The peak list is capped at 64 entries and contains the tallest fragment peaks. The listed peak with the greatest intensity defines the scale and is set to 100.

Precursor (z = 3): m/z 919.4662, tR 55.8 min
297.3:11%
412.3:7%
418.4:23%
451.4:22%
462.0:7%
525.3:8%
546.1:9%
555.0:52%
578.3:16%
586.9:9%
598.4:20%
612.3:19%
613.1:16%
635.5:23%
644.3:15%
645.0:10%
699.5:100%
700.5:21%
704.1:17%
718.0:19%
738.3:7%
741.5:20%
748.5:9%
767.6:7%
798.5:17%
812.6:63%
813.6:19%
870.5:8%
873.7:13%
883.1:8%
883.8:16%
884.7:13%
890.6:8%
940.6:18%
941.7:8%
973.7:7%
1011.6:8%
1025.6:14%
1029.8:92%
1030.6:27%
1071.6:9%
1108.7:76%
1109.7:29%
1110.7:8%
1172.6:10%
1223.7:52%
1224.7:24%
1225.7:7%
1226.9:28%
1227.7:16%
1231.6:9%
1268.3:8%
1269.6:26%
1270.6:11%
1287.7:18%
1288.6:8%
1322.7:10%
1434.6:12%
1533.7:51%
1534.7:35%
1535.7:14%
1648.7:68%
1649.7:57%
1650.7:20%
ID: [+304.2054]-LC[+57.0215]YGLNM[+15.9949]DFVDPAQITM[+15.9949]K[+304.2054] [0.99]
Modified residues: an iTRAQ 8-plex tag on the N-terminus, carbamidomethylation on C2, oxidation on M7, oxidation on M17 and an iTRAQ 8-plex tag on K18
Molecular formula: C107[13C]14H194N28[15N]2O36S3
Calculated mass: 2755.3845 Da
Mass error: -2.8 ppm
Share of listed intensity explained: 76%
Cleavages seen: 16 of 17
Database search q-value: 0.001
Neutral mass: 2755.377 Da
Annotation:
mz,ion
418.4,b1+
451.4,y1+
555.0,y7++
578.3,b2+
586.9,b7++
598.4,y2+
612.3,y8++
699.5,y3+
700.5,y3+ 13C
718.0,b9++
741.5,b3+
767.6,b10++
798.5,b4+
812.6,y4+
813.6,y4+ 13C
873.7,b12++
940.6,y5+
941.7,y5+ 13C
1011.6,y6+
1025.6,b6+
1029.8,b15++
1108.7,y7+
1109.7,y7+ 13C
1172.6,b7+
1223.7,y8+
1224.7,y8+ 13C
1269.6,b8-H2O+
1270.6,b8-H2O+ 13C
1287.7,b8+
1288.6,b8+ 13C
1322.7,y9+
1434.6,b9+
1533.7,b10+
1534.7,b10+ 13C
1648.7,b11+
1649.7,b11+ 13C

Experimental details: The sample originates from Rattus rattus. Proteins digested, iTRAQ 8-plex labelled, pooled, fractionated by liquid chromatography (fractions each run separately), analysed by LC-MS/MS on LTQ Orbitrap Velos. Sample details: material: INS-1E insulinoma cells; strain: INS-1E. Protease used: trypsin. For these measurements the instrument was LTQ Orbitrap Velos and fragmentation was done by CID. Fragment tolerance: 0.5 m/z.